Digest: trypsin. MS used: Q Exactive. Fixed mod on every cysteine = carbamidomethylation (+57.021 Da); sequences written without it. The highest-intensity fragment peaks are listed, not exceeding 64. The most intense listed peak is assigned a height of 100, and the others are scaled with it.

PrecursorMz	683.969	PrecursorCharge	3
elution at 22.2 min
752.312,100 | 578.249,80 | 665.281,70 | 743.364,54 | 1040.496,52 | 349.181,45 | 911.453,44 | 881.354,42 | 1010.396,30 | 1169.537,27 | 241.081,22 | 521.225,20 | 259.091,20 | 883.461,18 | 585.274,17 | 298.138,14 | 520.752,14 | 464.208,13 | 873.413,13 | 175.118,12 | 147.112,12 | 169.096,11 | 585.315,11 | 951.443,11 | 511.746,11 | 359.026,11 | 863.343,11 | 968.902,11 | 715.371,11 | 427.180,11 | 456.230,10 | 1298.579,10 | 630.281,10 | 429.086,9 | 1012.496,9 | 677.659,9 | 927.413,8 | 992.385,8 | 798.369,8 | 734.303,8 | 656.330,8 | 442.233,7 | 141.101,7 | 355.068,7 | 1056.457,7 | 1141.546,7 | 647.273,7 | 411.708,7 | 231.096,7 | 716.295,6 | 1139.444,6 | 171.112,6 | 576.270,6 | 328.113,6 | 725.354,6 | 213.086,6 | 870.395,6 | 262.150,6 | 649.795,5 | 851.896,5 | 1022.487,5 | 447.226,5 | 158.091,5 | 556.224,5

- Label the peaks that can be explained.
  752.312 -> y8, 578.249 -> y6, 665.281 -> y7, 743.364 -> b7, 1040.496 -> b10, 349.181 -> y3, 911.453 -> b9, 881.354 -> y9, 1010.396 -> y10, 1169.537 -> b11, 241.081 -> internal-EE-H2O, 521.225 -> y5, 259.091 -> internal-EE, 883.461 -> a9, 585.274 -> b11++, 298.138 -> internal-EPA, 520.752 -> b10++, 464.208 -> y4, 175.118 -> y1, 169.096 -> internal-PA, 511.746 -> b10-H2O++, 863.343 -> y9-H2O, 968.902 -> y19++, 715.371 -> a7, 427.180 -> internal-EEPA, 456.230 -> b9++, 1298.579 -> b12, 1012.496 -> a10, 992.385 -> y10-H2O, 734.303 -> y8-H2O, 141.101 -> internal-PA-CO, 1141.546 -> a11, 647.273 -> y7-H2O, 411.708 -> b8-H2O++, 231.096 -> internal-EE-CO, 1139.444 -> y11, 171.112 -> b2, 576.270 -> b11-H2O++, 725.354 -> b7-H2O, 262.150 -> y2, 649.795 -> b12++, 1022.487 -> b10-H2O, 447.226 -> b9-H2O++, 158.091 -> y1-NH3, 556.224 -> internal-PAEEE

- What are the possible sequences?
  #1 LGTGREEPAEEESSGGDSSR (0.99)